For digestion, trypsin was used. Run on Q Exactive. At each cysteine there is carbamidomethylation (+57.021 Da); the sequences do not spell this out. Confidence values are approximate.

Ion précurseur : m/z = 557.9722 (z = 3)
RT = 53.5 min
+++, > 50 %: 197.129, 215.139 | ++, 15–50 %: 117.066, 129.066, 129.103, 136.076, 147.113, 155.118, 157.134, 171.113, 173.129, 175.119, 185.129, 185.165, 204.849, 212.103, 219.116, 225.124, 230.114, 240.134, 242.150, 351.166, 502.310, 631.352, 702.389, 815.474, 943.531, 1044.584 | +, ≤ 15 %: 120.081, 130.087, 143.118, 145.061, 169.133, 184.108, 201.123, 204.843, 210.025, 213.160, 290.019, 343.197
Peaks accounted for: 129.103 y1-H2O, 130.087 y1-NH3, 147.113 y1, 215.139 a2, 225.124 b2-H2O, 343.197 internal LQT, 502.310 y4, 631.352 y5, 702.389 y6, 815.474 y7, 943.531 y8, 1044.584 y9
Likeliest peptide: EIGSLQTQLAEAQRK (confident, 99%)
Modified residues: none
Formula: C70H122N22O25
Backbone bonds with an ion: 7 of 14
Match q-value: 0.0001
Order taken from the database: E1-Q6, A12-R14